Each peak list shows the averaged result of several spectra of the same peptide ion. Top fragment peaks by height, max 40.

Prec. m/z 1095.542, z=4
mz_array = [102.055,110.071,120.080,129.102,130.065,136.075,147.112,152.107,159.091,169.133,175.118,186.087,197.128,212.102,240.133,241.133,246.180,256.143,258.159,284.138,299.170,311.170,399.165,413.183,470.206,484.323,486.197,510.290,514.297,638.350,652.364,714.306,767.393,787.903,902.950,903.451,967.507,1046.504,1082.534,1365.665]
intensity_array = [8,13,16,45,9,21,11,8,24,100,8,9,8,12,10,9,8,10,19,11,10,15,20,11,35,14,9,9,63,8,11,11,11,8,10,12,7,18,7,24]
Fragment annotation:
| m/z | ion |
|---|---|
| 175.118 | y1 +R |
| 484.323 | y4 +PIV |
| 1046.504 | y26(3+) |
| 902.950 | b16-NH3(2+) |
| 258.159 | a2 |
| 102.055 | immonium E |
| 110.071 | immonium H |
| 120.080 | immonium F |
| 159.091 | immonium W |
| 903.451 | b16-NH3(2+) 13C |
Interpretation: WVN[Deamidated]ALVSELNDKEQHGSQWKFDVHTNAEQNLFEPIVR (prob. 0.20); or WVNALVSELN[Deamidated]DKEQHGSQWKFDVHTNAEQNLFEPIVR (prob. 0.15); or WVNALVSELNDKEQHGSQWKFDVHTN[Deamidated]AEQNLFEPIVR (prob. 0.10); or WVNALVSELNDKEQHGSQWKFDVHTNAEQN[Deamidated]LFEPIVR (prob. 0.10)
Positional isomers that this scan does not fully resolve.

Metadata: Sample organism: Escherichia coli. Fragmentation method: HCD.